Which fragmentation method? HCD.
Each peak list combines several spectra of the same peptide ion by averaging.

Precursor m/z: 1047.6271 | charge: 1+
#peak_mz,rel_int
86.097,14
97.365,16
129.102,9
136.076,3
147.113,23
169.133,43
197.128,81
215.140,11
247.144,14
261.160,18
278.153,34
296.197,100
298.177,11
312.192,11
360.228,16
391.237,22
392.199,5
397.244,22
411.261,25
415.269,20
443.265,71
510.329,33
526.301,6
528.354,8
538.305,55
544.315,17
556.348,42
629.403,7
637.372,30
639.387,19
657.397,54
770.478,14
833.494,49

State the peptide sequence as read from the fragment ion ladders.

The precursor, m/z 1047.6271 with charge state 1+, has neutral mass 1046.620 Da.

y series, read from the C-terminus, starting from water plus a proton (19.018):
y1 147.113: +128.095 = K
y2 278.153: +131.040 = M
y3 391.237: +113.084 = L/I
y4 538.305: +147.068 = F
y5 637.372: +99.067 = V
y7 833.494: +196.122 = possibly P + V
From the final y ion to the whole peptide (MH+): 214.13 = possibly L/I + T

b ladder (N-terminus first), start = proton (1.007):
b2 215.140: +214.133 = possibly L/I + T
b3 312.192: +97.052 = P
b4 411.261: +99.069 = V
b5 510.329: +99.068 = V
b6 657.397: +147.068 = F
b7 770.478: +113.081 = L/I
Whole peptide (MH+, less water) minus the last b ion: 259.14 = possibly K + M

So far the sequence reads <gap 214.133>PVVFLMK, with masses in place of the unread parts. Leu and Ile weigh the same, so both are written L.

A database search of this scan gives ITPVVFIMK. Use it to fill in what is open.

214.133 Da is IT, whose residues add up to 214.132.
Whole peptide: calculated 1046.620 Da, measured 1046.620.

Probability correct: 0.99
Fragment matches: L/I immonium 86.097, y1-H2O 129.102, y1 147.113, int. PV-CO 169.133, int. PV 197.128, b2 215.140, int. VF 247.144, int. FI 261.160, y2 278.153, int. PVV 296.197, int. TPV 298.177, b3 312.192, int. VFI 360.228, y3 391.237, int. FIM 392.199, int. TPVV 397.244, b4 411.261, int. PVVF 443.265, b5 510.329, y4 538.305, int. PVVFI 556.348, a6 629.403, y5 637.372, b6-H2O 639.387, b6 657.397, b7 770.478, y7 833.494